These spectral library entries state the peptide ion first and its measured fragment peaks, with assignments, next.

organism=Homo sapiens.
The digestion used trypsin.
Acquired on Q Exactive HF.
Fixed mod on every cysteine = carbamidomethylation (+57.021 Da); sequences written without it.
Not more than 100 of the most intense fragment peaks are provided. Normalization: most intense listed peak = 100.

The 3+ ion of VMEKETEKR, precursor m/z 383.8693
102.06,"5" "E immonium"
104.05,"25" "M immonium"
110.07,"8"
110.10,"7"
112.09,"2" "R-NH3 immonium"
115.09,"1"
116.07,"1"
120.08,"1"
129.10,"100"
130.09,"1"
132.05,"2"
136.08,"1"
147.11,"2"
155.12,"69"
170.06,"2"
171.15,"1"
173.07,"7"
175.12,"45" "y1"
183.11,"2"
188.07,"13"
195.11,"4"
197.99,"1"
199.14,"2"
203.10,"2"
203.12,"44" "a2"
208.62,"1"
208.64,"1"
213.12,"2"
215.08,"1"
216.10,"1"
222.12,"8"
231.12,"13" "b2"
233.10,"26" "int(ME-CO)"
240.13,"39" "int(EK-H2O)"
244.06,"1"
258.15,"6" "int(EK)"
259.11,"1"
261.09,"12" "int(ME)"
267.15,"2" "y4^2+"
268.13,"1"
286.19,"4" "y2-NH3"
303.21,"54" "y2"
322.67,"2" "y5-H2O^2+"
325.64,"3"
331.68,"1" "y5^2+"
338.84,"1"
350.85,"2" "y8^3+"
351.17,"7"
362.68,"1"
365.20,"1"
367.87,"1"
369.18,"6"
374.20,"1"
377.72,"1"
386.72,"4" "y6-H2O^2+"
387.22,"15" "y6-NH3^2+"
389.18,"1"
395.72,"48" "y6^2+"
401.22,"1"
414.25,"1" "y3-H2O"
432.25,"10" "y3"
433.73,"1"
438.20,"2"
442.23,"11"
445.24,"9"
451.24,"59" "y7-H2O^2+"
451.31,"2"
460.25,"25" "y7^2+"
465.24,"2"
470.23,"1"
488.24,"2" "int(EKET)"
499.24,"1"
500.22,"1"
507.76,"5"
509.24,"8"
511.28,"1"
515.29,"2" "y4-H2O"
516.29,"1"
516.76,"7" "y8-H2O^2+"
518.23,"7" "int(MEKE)"
525.77,"58" "y8^2+"
533.30,"51" "y4"
563.26,"2"
586.27,"9"
605.27,"1"
616.33,"2"
618.32,"1"
644.33,"14" "y5-H2O"
650.26,"6"
662.35,"83" "y5"
724.35,"2"
748.32,"1"
765.34,"1"
772.43,"1" "y6-H2O"
773.42,"1" "y6-NH3"
790.44,"39" "y6"
901.47,"2" "y7-H2O"
919.48,"16" "y7"
Estimated probability: 0.99